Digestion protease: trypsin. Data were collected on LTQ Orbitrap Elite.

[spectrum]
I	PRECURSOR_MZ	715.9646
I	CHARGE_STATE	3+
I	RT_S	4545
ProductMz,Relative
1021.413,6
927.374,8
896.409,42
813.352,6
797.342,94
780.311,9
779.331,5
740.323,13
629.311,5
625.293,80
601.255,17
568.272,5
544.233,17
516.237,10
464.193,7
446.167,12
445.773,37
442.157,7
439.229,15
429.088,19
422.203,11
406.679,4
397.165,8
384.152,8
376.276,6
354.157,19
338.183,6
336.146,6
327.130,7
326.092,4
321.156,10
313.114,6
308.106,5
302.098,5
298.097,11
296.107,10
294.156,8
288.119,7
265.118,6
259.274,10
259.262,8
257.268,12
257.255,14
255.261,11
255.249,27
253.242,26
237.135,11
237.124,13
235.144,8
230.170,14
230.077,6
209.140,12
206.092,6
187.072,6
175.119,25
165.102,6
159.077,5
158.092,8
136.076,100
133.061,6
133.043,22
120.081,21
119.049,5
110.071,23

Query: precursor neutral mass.
Subtract 1.00728 from the m/z and multiply the result by 3: 2144.872 Da.

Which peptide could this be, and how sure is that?
1) FC(+57.02)HVGPNDC(+57.02)YVGDGETYR (0.99)

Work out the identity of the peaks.
- imm Y, 136.08
- y7, 797.34
- y5, 625.29
- y8, 896.41
- y1, 175.12
- imm H, 110.07
- imm C(cam), 133.04
- imm F, 120.08
- b4, 544.23
- b5, 601.26
- y3, 439.23
- internal TY-CO, 237.12
- y6, 740.32
- internal HV-CO, 209.14
- internal HV, 237.14
- y3-NH3, 422.20
- internal C(+57.02)H, 298.10
- a4, 516.24
- y2-NH3, 321.16
- y7-NH3, 780.31
- internal C(+57.02)HV, 397.17
- internal HVG, 294.16
- y1-NH3, 158.09
- b8, 927.37
- internal GPND, 384.15
- internal GET, 288.12
- internal PND, 327.13
- b8++, 464.19
- internal GE, 187.07
- y2, 338.18
- internal ND, 230.08
- internal TY, 265.12
- y7-H2O, 779.33
- internal DGE, 302.10
- y4, 568.27
- b2, 308.11
- internal GE-CO, 159.08
- b7++, 406.68

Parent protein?
trypsin (A0A3Q2EB49), residues 241 to 258.

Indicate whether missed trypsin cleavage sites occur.
No missed cleavages.